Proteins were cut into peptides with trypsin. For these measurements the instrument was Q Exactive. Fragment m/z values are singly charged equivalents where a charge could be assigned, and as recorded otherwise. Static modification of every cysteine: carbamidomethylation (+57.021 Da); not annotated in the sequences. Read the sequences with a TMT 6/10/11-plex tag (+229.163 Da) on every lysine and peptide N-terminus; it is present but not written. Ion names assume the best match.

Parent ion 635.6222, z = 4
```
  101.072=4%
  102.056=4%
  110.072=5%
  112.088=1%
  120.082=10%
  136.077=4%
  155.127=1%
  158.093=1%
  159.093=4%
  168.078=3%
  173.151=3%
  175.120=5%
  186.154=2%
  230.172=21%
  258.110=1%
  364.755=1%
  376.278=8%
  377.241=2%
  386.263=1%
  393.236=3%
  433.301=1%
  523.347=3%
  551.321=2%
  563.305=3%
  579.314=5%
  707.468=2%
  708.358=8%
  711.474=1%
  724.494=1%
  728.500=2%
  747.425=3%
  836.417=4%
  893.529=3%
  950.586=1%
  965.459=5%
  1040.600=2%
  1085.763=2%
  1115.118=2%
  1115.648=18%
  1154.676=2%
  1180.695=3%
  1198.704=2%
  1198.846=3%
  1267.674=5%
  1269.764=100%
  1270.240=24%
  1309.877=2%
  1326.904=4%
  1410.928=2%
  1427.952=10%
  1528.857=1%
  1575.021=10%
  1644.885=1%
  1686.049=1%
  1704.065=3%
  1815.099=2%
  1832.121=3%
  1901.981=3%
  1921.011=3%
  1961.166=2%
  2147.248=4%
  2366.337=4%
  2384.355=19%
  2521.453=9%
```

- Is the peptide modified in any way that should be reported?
  No, there is none to report.

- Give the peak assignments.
  175.12 y1 +R; 728.50 y4 +PVK; 364.76 y4^2; 1085.76 y5 +K; 1198.85 y6 +L; 1326.90 y7 +Q; 1427.95 y8 +T; 1575.02 y9 +F; 1704.07 y10 +E; 1832.12 y11 +Q; 1961.17 y12 +E; 2147.25 y13 +W; 393.24 b1 +Y; 579.31 b2 +W; 708.36 b3 +E; 836.42 b4 +Q; 965.46 b5 +E; 158.09 y1-NH3; 711.47 y4-NH3; 1309.88 y7-NH3; 1410.93 y8-NH3; 1686.05 y10-H2O; 1815.10 y11-NH3; 551.32 a2; 1270.24 precursor^2; 101.07 imm(Q); 102.06 imm(E); 112.09 imm(R-NH3); 120.08 imm(F); 136.08 imm(Y); 159.09 imm(W); 230.17 whole tag

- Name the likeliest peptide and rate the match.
  YWEQEFTQLKPVKR, high, 99%

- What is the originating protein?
  MerR family transcriptional regulator (H16_A1346, Q0KBY6), residues 38 to 51.

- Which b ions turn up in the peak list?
  b1, b2, b3, b4 and b5.

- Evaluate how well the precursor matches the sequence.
  Calculated m/z: 635.6215; error: +1.2 ppm.

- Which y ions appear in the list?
  y1, y4, y5, y6, y7, y8, y9, y10, y11, y12 and y13.